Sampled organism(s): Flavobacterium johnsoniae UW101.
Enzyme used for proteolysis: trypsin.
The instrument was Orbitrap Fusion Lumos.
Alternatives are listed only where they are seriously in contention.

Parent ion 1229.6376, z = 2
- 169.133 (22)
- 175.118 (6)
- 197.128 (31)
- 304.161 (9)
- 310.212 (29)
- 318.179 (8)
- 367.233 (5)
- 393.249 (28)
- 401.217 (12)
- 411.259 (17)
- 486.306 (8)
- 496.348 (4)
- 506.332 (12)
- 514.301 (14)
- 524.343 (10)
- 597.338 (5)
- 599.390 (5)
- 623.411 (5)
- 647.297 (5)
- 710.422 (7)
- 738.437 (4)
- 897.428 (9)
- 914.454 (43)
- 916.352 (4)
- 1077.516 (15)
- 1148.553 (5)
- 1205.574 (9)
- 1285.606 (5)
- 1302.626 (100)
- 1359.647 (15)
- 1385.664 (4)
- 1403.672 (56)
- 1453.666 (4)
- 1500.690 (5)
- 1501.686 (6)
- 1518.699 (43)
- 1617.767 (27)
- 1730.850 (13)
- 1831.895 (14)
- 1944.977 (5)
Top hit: FGIPVLTLVDTPGAYPGLEAE[Methyl]ER [about even, 45%] or FGIPVLTLVDTPGAYPGLE[Methyl]AEER [about even, 40%]
Source protein: Acetyl-coenzyme A carboxylase carboxyl transferase subunit alpha (accA, A5FNY7); Observed mass: 2457.261 Da
What each peak is (first sequence):
mz,ion
175.118,y(1)
304.161,y(2)
647.297,y(5)
914.454,y(8)
1077.516,y(9)
1148.553,y(10)
1205.574,y(11)
1302.626,y(12)
1403.672,y(13)
1518.699,y(14)
1617.767,y(15)
1730.850,y(16)
1831.895,y(17)
1944.977,y(18)
318.179,b(3)
514.301,b(5)
897.428,y(8)-17
1285.606,y(12)-17
1385.664,y(13)-18
1500.690,y(14)-18
1501.686,y(14)-17
710.422,b(7)-18
486.306,a(5)
169.133,internal-PV-28
197.128,internal-PV
310.212,internal-IPV
367.233,internal-GIPV
411.259,internal-PVLT
524.343,internal-PVLTL
623.411,internal-PVLTLV